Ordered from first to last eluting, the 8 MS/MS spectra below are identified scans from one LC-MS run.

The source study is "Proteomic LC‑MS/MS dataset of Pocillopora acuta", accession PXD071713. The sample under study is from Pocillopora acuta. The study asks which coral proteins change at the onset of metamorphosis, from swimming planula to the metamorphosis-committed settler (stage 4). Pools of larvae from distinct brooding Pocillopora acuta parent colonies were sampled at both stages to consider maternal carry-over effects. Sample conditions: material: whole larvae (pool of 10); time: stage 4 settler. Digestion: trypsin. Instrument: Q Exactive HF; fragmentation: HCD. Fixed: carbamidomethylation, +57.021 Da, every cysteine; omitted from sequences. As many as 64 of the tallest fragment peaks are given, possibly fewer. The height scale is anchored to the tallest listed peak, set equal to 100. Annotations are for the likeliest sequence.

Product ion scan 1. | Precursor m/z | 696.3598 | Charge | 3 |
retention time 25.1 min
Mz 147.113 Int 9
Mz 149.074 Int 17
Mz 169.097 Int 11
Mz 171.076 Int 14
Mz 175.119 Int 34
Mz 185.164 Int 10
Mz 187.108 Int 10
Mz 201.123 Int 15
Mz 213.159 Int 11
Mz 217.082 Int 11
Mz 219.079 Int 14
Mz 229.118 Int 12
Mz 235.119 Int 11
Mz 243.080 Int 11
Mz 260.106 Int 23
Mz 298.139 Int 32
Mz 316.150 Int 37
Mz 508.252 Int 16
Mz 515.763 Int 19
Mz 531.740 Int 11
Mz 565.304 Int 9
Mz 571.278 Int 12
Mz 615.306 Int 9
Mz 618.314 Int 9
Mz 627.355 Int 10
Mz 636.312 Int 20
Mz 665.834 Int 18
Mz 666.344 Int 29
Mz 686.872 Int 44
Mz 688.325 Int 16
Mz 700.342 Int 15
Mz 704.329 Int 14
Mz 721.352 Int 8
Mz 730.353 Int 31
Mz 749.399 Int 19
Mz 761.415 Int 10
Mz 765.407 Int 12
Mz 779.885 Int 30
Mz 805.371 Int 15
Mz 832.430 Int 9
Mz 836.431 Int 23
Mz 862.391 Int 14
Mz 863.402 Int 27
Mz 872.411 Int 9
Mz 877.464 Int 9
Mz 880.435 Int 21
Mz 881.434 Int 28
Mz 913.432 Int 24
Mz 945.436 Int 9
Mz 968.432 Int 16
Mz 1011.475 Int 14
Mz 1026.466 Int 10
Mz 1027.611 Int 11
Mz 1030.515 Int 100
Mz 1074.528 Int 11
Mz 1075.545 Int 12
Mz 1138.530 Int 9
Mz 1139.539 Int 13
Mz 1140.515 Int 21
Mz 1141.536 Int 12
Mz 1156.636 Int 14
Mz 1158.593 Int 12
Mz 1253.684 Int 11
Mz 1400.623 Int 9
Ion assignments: 175.119 y1 +R, 761.415 y6, 1030.515 y9 +PGD, 515.763 y9²⁺, 615.306 y11²⁺ +AQ, 665.834 y12²⁺ +T, 730.353 y13²⁺ +E, 779.885 y14²⁺ +V, 836.431 y15²⁺ +L, 187.108 b2 +VS, 316.150 b3 +E, 571.278 y10-NH3²⁺, 721.352 y13-H2O²⁺, 169.097 b2-H2O, 298.139 b3-H2O
What it could be:
- VSEVLVETAQPGDKEELSR at M+1 (99%)
Mods: none
Matched intensity: 35%
Backbone bonds with an ion: 10 of 18
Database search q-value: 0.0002
Order not fixed by the main ion series: V1-S2, A9-Q10, P11-D13, K14-S18

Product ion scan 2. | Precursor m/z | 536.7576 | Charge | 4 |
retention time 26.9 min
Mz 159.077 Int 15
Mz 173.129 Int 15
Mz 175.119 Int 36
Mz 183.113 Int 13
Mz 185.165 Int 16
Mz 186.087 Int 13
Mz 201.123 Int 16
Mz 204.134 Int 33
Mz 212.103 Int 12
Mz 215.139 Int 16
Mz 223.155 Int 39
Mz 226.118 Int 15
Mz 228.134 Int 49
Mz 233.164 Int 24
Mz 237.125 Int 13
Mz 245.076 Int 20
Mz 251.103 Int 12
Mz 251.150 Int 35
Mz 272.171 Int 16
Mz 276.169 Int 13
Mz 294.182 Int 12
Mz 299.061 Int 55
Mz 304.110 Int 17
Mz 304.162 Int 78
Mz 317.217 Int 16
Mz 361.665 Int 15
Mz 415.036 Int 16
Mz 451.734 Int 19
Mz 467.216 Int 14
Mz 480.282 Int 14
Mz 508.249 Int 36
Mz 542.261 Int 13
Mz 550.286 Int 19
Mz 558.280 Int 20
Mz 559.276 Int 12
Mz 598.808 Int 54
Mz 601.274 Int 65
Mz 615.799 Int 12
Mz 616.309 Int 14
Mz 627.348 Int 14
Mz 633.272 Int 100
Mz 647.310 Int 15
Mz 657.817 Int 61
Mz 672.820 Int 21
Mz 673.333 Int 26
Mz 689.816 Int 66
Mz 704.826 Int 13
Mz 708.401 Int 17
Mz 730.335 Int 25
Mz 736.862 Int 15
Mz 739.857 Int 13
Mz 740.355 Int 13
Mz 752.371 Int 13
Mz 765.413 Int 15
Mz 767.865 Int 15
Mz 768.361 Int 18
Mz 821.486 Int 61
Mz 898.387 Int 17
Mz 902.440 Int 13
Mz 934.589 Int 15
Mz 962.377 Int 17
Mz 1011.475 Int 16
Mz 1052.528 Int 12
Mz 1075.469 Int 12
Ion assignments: 204.134 y2 +GK, 317.217 y3 +I, 480.282 y4 +Y, 627.348 y5 +F, 558.280 y9²⁺, 615.799 y10²⁺ +D, 736.862 y12²⁺ +EL, 542.261 b5, 647.310 b16³⁺, 226.118 b2-H2O
What it could be:
- KDPNSEELDHDVHFYIGK at M+1 (90%)
Mods: none
Matched intensity: 11%
Backbone bonds with an ion: 8 of 17
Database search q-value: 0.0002
Order not fixed by the main ion series: K1-S5, E7-L8, H10-H13, G17-K18

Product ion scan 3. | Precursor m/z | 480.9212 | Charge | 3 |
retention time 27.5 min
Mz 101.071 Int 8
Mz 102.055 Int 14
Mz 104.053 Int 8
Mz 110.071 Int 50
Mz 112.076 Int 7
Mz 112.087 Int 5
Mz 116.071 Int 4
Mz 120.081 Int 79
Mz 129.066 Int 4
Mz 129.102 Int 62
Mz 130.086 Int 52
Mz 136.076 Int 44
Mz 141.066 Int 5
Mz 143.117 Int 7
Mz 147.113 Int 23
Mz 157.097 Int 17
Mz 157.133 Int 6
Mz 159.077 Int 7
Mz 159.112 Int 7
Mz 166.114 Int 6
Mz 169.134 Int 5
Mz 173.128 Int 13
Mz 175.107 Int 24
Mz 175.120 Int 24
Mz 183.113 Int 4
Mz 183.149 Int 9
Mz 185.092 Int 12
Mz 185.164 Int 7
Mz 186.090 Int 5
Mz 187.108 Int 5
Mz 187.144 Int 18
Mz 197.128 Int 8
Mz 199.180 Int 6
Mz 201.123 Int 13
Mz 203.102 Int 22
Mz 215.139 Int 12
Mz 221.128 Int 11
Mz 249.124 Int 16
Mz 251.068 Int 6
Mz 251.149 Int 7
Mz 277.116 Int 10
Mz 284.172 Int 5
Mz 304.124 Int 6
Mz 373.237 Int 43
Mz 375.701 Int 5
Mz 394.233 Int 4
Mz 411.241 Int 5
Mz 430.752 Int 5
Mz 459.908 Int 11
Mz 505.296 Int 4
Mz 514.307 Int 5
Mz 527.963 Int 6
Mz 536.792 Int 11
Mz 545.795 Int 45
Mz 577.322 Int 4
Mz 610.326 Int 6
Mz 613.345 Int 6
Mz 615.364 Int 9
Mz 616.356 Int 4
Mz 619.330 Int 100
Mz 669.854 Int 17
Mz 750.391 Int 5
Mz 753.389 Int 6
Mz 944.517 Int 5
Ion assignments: 175.120 y1 +R, 166.114 y2²⁺ +R, 373.237 y6²⁺, 430.752 y7²⁺ +D, 545.795 y9²⁺ +ET, 619.330 y10²⁺ +F, 669.854 y11²⁺ +T, 203.102 b2 +TT, 514.307 y4-NH3, 944.517 y8-NH3, 536.792 y9-H2O²⁺, 610.326 y10-H2O²⁺, 185.092 b2-H2O, 175.107 a2, 173.128 int SL-CO, 183.113 int SL-H2O, 187.144 int IT-CO, 197.128 int IT-H2O, 201.123 int SL, 215.139 int IT, 221.128 int TF-CO, 249.124 int TF, 277.116 int FE, 102.055 Imm-E, 112.087 Imm-R-NH3, 120.081 Imm-F
What it could be:
- TTFETDITSLRR at M+1 (99%)
Mods: none
Matched intensity: 55%
Backbone bonds with an ion: 7 of 11
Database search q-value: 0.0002
Order not fixed by the main ion series: E4-T5, I7-L10

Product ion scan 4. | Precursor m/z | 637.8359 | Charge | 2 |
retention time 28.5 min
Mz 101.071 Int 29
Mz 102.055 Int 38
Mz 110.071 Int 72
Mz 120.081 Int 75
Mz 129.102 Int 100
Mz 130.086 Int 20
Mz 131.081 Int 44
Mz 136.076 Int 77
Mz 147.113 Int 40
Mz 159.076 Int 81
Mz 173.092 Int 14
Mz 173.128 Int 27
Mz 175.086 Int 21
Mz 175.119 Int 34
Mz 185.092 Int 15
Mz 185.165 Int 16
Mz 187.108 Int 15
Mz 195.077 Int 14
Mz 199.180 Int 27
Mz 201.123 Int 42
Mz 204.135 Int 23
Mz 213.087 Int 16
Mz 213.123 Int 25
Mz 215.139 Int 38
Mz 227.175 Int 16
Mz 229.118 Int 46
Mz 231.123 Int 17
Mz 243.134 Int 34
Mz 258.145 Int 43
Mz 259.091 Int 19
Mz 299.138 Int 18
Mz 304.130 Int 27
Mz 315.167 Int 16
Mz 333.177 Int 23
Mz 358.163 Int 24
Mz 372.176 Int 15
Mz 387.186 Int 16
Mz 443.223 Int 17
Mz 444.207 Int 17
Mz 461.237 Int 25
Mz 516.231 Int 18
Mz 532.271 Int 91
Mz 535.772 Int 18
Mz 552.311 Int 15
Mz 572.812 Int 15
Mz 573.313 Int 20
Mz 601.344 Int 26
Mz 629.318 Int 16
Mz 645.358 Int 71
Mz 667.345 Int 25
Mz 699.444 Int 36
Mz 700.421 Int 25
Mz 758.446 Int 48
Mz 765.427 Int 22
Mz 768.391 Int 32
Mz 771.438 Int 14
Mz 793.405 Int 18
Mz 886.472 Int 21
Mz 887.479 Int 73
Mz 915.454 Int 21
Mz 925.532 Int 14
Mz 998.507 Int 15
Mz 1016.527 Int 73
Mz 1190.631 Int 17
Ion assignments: 147.113 y1 +K, 204.135 y2 +G, 333.177 y3 +E, 461.237 y4 +Q, 532.271 y5 +A, 645.358 y6 +I, 758.446 y7 +I, 887.479 y8 +E, 1016.527 y9 +E, 159.076 b2 +SA, 258.145 b3 +V, 387.186 b4 +E, 516.231 b5 +E, 629.318 b6 +I, 129.102 y1-H2O, 130.086 y1-NH3, 187.108 y2-NH3, 315.167 y3-H2O, 443.223 y4-H2O, 444.207 y4-NH3, 998.507 y9-H2O, 131.081 a2, 358.163 int VEE, 372.176 int EEI, 101.071 Imm-Q, 102.055 Imm-E
What it could be:
- SAVEEIIAQEGK at M+1 (99%)
Mods: none
Matched intensity: 49%
Backbone bonds with an ion: 10 of 11
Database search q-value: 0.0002
Order not fixed by the main ion series: S1-A2

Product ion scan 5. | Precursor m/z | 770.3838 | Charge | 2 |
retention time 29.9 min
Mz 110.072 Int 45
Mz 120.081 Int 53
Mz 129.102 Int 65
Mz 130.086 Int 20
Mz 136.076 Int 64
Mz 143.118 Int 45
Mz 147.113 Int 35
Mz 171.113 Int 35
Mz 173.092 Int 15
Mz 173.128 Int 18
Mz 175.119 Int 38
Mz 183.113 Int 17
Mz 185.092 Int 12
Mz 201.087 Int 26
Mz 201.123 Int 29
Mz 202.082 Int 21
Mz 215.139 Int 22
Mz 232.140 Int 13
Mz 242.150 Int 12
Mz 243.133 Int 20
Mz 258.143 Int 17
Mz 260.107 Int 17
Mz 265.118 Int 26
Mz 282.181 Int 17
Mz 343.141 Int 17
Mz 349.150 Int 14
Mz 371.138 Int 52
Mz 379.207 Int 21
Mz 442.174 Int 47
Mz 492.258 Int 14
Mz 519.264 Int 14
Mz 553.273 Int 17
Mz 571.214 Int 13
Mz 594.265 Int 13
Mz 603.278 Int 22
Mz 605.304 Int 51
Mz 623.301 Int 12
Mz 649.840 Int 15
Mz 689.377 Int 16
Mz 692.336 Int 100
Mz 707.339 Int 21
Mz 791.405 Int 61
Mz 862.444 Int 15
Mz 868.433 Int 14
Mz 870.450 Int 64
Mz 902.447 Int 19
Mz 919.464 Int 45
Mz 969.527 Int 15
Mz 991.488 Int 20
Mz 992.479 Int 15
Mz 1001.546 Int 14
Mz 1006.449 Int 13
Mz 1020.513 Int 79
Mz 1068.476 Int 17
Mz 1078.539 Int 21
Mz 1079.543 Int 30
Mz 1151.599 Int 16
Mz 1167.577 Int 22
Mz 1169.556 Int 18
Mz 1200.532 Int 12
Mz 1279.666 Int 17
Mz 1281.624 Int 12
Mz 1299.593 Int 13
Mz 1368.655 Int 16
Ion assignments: 175.119 y1 +R, 232.140 y2 +G, 379.207 y3 +F, 605.304 y5 +PE, 692.336 y6 +S, 791.405 y7 +V, 919.464 y8 +Q, 1020.513 y9 +T, 1167.577 y10 +F, 1281.624 y11 +N, 1368.655 y12 +S, 171.113 b2 +AV, 258.143 b3 +S, 603.278 b6-NH3, 143.118 a2, 349.150 int SNF, 120.081 Imm-F
What it could be:
- AVSNFTQVSPEFGR at M+1 (99%)
Mods: none
Matched intensity: 38%
Backbone bonds with an ion: 11 of 13
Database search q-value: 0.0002
Order not fixed by the main ion series: A1-V2, P10-E11

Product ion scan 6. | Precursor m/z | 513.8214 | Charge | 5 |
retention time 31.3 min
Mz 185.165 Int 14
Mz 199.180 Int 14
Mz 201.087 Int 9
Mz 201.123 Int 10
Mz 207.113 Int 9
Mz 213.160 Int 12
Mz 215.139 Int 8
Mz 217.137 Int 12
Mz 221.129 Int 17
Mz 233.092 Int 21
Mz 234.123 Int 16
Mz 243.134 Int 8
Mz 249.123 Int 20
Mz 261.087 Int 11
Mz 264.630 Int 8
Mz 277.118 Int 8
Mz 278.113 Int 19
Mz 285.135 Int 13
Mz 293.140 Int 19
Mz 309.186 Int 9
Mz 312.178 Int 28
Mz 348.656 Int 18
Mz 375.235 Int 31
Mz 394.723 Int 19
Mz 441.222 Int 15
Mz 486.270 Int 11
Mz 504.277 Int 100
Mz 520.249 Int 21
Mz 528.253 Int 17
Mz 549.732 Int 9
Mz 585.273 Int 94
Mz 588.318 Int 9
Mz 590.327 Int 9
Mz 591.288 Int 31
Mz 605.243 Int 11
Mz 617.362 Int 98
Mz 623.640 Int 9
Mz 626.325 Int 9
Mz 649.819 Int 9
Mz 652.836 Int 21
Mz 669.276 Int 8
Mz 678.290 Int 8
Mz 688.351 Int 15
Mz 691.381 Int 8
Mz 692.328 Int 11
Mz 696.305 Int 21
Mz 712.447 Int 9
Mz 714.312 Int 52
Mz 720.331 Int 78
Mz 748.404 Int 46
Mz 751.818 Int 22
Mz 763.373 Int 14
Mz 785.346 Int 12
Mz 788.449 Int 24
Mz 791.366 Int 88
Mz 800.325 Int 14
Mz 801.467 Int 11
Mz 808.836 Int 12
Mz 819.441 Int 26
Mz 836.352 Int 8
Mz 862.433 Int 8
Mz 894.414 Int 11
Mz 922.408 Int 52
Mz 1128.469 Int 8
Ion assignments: 312.178 y2 +HR, 441.222 y3 +E, 528.253 y4 +S, 264.630 y4²⁺, 585.273 y5 +G, 293.140 y5²⁺, 714.312 y6 +E, 785.346 y7 +A, 1128.469 y11, 278.113 b2 +YN, 696.305 y6-H2O, 348.656 y6-H2O²⁺, 261.087 b2-NH3
What it could be:
- YNFEQFHFHWGGNDAEGSEHR at M+1 (90%)
Mods: none
Matched intensity: 23%
Backbone bonds with an ion: 8 of 20
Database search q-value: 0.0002
Order not fixed by the main ion series: Y1-N2, F3-W10, G11-D14, H20-R21

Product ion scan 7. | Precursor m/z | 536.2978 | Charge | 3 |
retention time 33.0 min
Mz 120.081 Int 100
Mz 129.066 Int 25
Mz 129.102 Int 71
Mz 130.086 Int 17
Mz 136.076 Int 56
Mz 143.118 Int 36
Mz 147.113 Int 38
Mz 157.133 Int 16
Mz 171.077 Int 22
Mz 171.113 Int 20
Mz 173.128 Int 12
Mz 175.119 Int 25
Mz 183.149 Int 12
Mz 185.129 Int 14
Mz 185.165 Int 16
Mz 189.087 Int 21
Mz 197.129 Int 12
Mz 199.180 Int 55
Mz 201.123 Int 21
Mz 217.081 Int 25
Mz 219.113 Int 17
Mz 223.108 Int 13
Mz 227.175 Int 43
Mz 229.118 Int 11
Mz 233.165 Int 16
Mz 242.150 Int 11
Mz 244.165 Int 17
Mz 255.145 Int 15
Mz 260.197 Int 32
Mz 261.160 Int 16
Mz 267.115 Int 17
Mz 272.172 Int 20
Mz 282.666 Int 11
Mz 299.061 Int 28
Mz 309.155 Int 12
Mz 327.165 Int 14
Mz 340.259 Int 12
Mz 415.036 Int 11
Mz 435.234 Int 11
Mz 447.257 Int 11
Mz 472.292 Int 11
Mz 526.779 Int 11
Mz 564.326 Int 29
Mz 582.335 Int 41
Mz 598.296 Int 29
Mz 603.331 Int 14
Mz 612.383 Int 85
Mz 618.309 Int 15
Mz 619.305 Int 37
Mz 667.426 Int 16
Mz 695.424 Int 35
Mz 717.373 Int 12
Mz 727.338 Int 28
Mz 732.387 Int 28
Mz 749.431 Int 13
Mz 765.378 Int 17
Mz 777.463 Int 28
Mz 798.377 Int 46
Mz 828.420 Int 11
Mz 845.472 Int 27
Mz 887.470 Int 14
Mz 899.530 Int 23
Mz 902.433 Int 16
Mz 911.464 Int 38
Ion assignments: 175.119 y1 +R, 272.172 y2 +P, 435.234 y3 +Y, 598.296 y4 +Y, 727.338 y5 +E, 798.377 y6 +A, 911.464 y7 +L, 582.335 b5, 695.424 b6 +I, 255.145 y2-NH3, 564.326 b5-H2O, 282.666 b5-H2O²⁺, 667.426 a6, 136.076 Imm-Y
What it could be:
- RIPQSILAEYYPR at M+1 (99%)
Mods: none
Matched intensity: 25%
Backbone bonds with an ion: 8 of 12
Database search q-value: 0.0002
Order not fixed by the main ion series: R1-S5

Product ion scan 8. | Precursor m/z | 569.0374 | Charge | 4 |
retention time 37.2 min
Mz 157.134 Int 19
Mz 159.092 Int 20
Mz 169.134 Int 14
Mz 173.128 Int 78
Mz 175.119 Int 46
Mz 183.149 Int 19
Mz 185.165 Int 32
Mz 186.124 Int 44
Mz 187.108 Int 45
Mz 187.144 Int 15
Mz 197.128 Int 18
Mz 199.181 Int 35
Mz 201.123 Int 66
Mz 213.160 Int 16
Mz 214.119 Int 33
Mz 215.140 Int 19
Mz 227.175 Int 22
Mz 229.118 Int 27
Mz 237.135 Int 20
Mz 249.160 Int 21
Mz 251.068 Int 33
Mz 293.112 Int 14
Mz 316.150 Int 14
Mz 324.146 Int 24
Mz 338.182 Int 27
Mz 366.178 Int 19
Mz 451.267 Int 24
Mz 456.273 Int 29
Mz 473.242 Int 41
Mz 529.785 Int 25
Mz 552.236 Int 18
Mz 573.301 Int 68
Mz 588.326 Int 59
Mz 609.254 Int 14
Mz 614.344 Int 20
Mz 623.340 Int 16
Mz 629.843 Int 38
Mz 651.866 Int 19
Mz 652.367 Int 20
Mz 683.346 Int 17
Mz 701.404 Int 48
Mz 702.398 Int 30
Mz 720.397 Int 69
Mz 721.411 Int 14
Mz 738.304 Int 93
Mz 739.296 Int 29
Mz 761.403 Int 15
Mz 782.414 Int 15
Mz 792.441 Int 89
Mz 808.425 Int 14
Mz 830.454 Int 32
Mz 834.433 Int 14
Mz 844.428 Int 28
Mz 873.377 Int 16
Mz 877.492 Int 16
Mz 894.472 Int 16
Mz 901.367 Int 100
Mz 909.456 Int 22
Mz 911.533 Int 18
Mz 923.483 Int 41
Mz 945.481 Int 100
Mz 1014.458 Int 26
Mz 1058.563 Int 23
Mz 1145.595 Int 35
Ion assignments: 175.119 y1 +R, 338.182 y2 +Y, 451.267 y3 +I, 588.326 y4 +H, 701.404 y5 +L, 830.454 y6 +E, 945.481 y7 +D, 473.242 y7²⁺, 1058.563 y8 +I, 529.785 y8²⁺, 1145.595 y9 +S, 573.301 y9²⁺, 629.843 y10²⁺ +L, 237.135 b2 +VH, 366.178 b3 +E, 552.236 b5 +AD, 738.304 b7 +GE, 901.367 b8 +Y, 1014.458 b9 +I, 909.456 y15-H2O²⁺, 873.377 a8, 173.128 int LS-CO, 199.181 int IL-CO, 201.123 int LS, 227.175 int IL, 229.118 int ID, 293.112 int EY, 316.150 int SID
What it could be:
- VHEADGEYILSIDELHIYR at M+1 (99%)
Mods: none
Matched intensity: 55%
Backbone bonds with an ion: 15 of 18
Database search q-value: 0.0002
Order not fixed by the main ion series: V1-H2, A4-D5, G6-E7